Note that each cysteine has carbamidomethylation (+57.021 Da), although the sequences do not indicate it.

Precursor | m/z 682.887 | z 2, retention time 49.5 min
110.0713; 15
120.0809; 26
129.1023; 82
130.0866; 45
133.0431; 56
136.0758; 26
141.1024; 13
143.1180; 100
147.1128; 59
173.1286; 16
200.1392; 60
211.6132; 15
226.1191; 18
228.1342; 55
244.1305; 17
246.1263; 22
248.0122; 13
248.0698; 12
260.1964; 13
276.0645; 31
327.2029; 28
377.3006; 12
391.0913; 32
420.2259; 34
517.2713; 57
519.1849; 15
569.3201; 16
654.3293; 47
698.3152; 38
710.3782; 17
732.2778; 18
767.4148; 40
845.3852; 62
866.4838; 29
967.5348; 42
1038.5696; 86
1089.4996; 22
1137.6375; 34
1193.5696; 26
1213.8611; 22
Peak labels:
  517.27 y5
  654.33 y6
  767.41 y7
  866.48 y8
  967.53 y9
  1038.57 y10
  1137.64 y11
  569.32 y11²⁺
  228.13 b2
  327.20 b3
  200.14 a2
  110.07 immonium H
Best candidate: NLVATVLHPTSGR - firm
PTMs: none | Intensity explained: 37% | Bonds covered: 7 of 12 | Taxon: Apis mellifera

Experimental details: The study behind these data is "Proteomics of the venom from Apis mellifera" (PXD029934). organism=Apis mellifera. Crude venom squeezed from glands and reservoirs into water; reduced, alkylated, trypsin-digested, desalted on C18; nano-LC on Acclaim PepMap C18 (123 min gradient) with Q Exactive HF-X, label-free data-dependent acquisition. The sample: material: crude venom. The sample was digested using trypsin. Tandem mass spectra were obtained on Q Exactive HF-X.